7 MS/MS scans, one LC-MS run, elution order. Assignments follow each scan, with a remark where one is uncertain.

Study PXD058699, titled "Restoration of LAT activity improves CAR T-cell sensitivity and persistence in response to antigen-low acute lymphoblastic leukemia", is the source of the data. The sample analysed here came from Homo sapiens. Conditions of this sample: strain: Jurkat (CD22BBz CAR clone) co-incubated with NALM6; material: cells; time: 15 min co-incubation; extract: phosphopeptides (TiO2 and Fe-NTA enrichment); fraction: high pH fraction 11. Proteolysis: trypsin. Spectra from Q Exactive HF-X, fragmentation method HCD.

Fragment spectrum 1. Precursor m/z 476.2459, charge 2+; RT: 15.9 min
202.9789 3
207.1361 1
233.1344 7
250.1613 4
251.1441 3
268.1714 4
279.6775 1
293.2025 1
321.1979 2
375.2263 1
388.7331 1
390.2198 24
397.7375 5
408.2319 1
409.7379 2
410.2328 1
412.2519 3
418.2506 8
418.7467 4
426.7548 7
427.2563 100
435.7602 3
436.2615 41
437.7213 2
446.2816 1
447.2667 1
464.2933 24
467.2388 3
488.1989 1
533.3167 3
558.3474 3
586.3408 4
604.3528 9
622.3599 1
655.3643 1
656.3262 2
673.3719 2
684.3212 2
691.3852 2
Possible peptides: {"SR[Label:13C(6)]AS[Phospho]PVSR[Label:13C(6)]": "confident"}
Calculated mass: 950.4738 Da
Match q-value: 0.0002
Marked peaks:
| m/z | ion |
|---|---|
| 268.1714 | y2 |
| 464.2933 | y4 |
| 250.1613 | b2 |
| 321.1979 | b3 |
| 488.1989 | b4 |
| 684.3212 | b6 |
| 251.1441 | y2-NH3 |
| 446.2816 | y4-H2O |
| 447.2667 | y4-NH3 |
| 533.3167 | y5-H3PO4 |
| 604.3528 | y6-H3PO4 |
| 233.1344 | b2-NH3 |
| 390.2198 | b4-H3PO4 |
| 586.3408 | b6-H3PO4 |
| 673.3719 | b7-H3PO4 |
| 293.2025 | a3 |
| 656.3262 | a6 |
| 427.2563 | parent-H3PO4^2 |
| 467.2388 | parent-H2O^2 |

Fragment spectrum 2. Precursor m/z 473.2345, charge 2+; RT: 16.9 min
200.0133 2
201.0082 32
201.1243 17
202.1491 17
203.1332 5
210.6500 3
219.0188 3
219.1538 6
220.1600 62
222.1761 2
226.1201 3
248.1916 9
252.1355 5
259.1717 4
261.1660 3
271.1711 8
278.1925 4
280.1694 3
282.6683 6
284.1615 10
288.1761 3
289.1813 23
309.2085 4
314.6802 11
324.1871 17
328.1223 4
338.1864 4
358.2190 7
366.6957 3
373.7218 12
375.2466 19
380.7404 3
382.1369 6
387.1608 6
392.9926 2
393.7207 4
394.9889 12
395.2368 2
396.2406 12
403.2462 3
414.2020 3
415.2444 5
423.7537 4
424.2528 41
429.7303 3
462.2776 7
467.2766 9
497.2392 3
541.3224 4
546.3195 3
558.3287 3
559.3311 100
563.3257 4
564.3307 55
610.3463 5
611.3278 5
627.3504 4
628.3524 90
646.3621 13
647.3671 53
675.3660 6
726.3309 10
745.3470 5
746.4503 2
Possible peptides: {"TVT[Phospho]PASSAK[Label:2H(4)]": "confident"}
Calculated mass: 944.4518 Da
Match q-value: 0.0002
Marked peaks:
| m/z | ion |
|---|---|
| 222.1761 | y2 |
| 309.2085 | y3 |
| 396.2406 | y4 |
| 467.2766 | y5 |
| 564.3307 | y6 |
| 282.6683 | y6^2 |
| 745.3470 | y7 |
| 201.1243 | b2 |
| 382.1369 | b3 |
| 546.3195 | y6-H2O |
| 647.3671 | y7-H3PO4 |
| 324.1871 | y7-H3PO4^2 |
| 373.7218 | y8-H3PO4^2 |
| 414.2020 | y8-NH3^2 |
| 284.1615 | b3-H3PO4 |

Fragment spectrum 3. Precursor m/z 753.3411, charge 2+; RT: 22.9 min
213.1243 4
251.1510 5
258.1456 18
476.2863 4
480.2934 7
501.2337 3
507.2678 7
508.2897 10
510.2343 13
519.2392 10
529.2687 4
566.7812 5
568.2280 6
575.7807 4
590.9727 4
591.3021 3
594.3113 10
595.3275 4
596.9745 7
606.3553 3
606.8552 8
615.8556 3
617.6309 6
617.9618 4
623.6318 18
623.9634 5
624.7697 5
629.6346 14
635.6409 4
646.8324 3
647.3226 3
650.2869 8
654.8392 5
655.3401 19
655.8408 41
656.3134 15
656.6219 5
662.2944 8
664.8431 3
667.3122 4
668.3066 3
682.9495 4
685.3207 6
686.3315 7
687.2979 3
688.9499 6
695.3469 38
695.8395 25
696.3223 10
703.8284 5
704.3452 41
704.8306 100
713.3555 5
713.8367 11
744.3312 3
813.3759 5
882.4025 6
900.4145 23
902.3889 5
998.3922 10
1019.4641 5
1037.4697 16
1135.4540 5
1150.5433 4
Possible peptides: {"SAVLHSQS[Phospho]SSSSSR[Label:13C(6)]": "tentative", "SAVLHSQSS[Phospho]SSSSR[Label:13C(6)]": "doubtful", "SAVLHS[Phospho]QSSSSSSR[Label:13C(6)]": "doubtful"}
Same sequence; the site is what is uncertain.
Marked peaks (top candidate):
| m/z | ion |
|---|---|
| 529.2687 | y5 |
| 998.3922 | y9 |
| 1135.4540 | y10 |
| 568.2280 | y10^2 |
| 624.7697 | y11^2 |
| 258.1456 | b3 |
| 508.2897 | b5 |
| 595.3275 | b6 |
| 685.3207 | y7-H3PO4 |
| 813.3759 | y8-H3PO4 |
| 900.4145 | y9-H3PO4 |
| 1037.4697 | y10-H3PO4 |
| 519.2392 | y10-H3PO4^2 |
| 575.7807 | y11-H3PO4^2 |
| 480.2934 | a5 |
| 704.3452 | parent-H3PO4^2 |
| 744.3312 | parent-H2O^2 |

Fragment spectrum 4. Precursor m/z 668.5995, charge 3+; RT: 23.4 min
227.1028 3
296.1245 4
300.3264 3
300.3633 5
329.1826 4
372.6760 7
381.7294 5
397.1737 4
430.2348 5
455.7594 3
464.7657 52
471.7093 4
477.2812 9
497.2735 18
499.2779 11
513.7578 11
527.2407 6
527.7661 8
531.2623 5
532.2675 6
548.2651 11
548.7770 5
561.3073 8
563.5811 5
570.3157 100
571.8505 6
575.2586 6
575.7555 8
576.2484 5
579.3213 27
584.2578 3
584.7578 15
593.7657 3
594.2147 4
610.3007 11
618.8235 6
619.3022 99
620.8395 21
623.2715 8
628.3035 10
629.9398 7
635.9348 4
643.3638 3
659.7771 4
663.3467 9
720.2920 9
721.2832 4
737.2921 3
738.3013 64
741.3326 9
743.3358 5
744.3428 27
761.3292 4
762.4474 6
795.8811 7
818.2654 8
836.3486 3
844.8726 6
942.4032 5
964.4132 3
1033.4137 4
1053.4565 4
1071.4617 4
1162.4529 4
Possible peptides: {"R[Label:13C(6)]ESEDDPES[Phospho]EPDDHEK[Label:2H(4)]": "fairly confident"}
Calculated mass: 2002.7674 Da
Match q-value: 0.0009
Marked peaks:
| m/z | ion |
|---|---|
| 532.2675 | y4 |
| 744.3428 | y6 |
| 372.6760 | y6^2 |
| 623.2715 | b5 |
| 738.3013 | b6 |
| 942.4032 | y8-H3PO4 |
| 471.7093 | y8-H3PO4^2 |
| 1071.4617 | y9-H3PO4 |
| 584.7578 | y10-H3PO4^2 |
| 720.2920 | b6-H2O |
| 721.2832 | b6-NH3 |
| 1033.4137 | b9-H3PO4 |
| 1162.4529 | b10-H3PO4 |
| 635.9348 | parent-H3PO4^3 |
| 594.2147 | int(PDDHE) |

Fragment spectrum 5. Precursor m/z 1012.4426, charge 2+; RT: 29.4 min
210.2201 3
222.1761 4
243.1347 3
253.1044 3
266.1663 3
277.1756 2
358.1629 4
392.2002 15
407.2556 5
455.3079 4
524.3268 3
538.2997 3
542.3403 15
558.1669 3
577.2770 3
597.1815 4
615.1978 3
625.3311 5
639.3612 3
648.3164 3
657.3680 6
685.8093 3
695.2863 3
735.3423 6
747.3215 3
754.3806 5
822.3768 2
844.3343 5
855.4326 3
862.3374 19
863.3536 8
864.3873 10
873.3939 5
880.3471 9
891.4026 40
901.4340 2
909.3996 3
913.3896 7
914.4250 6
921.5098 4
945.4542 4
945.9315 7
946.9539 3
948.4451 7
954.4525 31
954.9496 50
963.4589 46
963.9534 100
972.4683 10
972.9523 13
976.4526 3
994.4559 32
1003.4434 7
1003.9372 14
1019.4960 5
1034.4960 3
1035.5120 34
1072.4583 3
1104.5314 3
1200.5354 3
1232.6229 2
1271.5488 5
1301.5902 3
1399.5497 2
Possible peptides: {"R[Label:13C(6)]NDGQASSS[Phospho]PPSESMGQAK[Label:2H(4)]": "fairly confident"}
Calculated mass: 2022.8711 Da
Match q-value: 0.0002
Marked peaks:
| m/z | ion |
|---|---|
| 222.1761 | y2 |
| 407.2556 | y4 |
| 538.2997 | y5 |
| 625.3311 | y6 |
| 754.3806 | y7 |
| 1035.5120 | y10 |
| 277.1756 | b2 |
| 392.2002 | b3 |
| 577.2770 | b5 |
| 648.3164 | b6 |
| 735.3423 | b7 |
| 822.3768 | b8 |
| 1399.5497 | b13 |
| 1104.5314 | y11-H3PO4 |
| 1271.5488 | y12-H2O |
| 891.4026 | b9-H3PO4 |
| 1301.5902 | b13-H3PO4 |
| 963.4589 | parent-H3PO4^2 |
| 1003.4434 | parent-H2O^2 |
| 1003.9372 | parent-NH3^2 |
| 963.9534 | parent-H3PO4^2+i |

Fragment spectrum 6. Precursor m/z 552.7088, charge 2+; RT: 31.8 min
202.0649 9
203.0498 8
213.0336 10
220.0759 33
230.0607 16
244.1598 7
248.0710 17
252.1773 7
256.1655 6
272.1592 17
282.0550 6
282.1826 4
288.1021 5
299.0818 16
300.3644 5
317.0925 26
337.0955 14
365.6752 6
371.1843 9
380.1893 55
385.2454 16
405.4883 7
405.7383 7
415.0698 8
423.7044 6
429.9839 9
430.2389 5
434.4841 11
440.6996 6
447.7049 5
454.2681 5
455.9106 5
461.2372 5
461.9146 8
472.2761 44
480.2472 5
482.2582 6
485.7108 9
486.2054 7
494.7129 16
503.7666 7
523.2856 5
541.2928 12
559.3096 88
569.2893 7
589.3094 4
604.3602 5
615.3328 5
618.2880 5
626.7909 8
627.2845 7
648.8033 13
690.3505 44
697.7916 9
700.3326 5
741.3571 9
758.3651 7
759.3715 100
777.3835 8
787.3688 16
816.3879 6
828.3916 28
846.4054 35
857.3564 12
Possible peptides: {"SC[Carbamidomethyl]S[Phospho]TSYSAR[Label:13C(6)]": "fairly confident"}
Calculated mass: 1103.4050 Da
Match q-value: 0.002
Marked peaks:
| m/z | ion |
|---|---|
| 252.1773 | y2 |
| 589.3094 | y5 |
| 690.3505 | y6 |
| 857.3564 | y7 |
| 248.0710 | b2 |
| 415.0698 | b3 |
| 759.3715 | y7-H3PO4 |
| 380.1893 | y7-H3PO4^2 |
| 230.0607 | b2-H2O |
| 317.0925 | b3-H3PO4 |
| 220.0759 | a2 |

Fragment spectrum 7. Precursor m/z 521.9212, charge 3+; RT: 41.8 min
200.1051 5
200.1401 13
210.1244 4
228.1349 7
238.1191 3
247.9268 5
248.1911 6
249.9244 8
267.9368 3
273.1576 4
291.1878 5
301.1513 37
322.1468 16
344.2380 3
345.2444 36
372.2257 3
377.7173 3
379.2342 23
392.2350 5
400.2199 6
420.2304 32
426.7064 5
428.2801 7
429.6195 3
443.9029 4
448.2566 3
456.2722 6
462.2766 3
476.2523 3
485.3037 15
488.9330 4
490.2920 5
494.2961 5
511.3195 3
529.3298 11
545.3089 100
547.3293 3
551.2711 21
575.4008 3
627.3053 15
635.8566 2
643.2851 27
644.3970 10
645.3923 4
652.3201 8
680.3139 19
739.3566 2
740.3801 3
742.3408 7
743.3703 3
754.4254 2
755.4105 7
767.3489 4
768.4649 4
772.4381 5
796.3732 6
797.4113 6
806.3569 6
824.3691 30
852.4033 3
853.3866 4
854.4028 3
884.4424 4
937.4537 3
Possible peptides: {"R[Label:13C(6)]QEMESGITT[Phospho]PPK[Label:2H(4)]": "fairly confident", "R[Label:13C(6)]QEMESGIT[Phospho]TPPK[Label:2H(4)]": "doubtful"}
Same sequence; the site is what is uncertain.
Calculated mass: 1562.7409 Da
Marked peaks (top candidate):
| m/z | ion |
|---|---|
| 248.1911 | y2 |
| 345.2444 | y3 |
| 627.3053 | y5 |
| 797.4113 | y7 |
| 884.4424 | y8 |
| 291.1878 | b2 |
| 420.2304 | b3 |
| 551.2711 | b4 |
| 680.3139 | b5 |
| 767.3489 | b6 |
| 824.3691 | b7 |
| 937.4537 | b8 |
| 428.2801 | y4-H3PO4 |
| 529.3298 | y5-H3PO4 |
| 806.3569 | b7-H2O |
| 392.2350 | a3 |
| 652.3201 | a5 |
| 739.3566 | a6 |
| 796.3732 | a7 |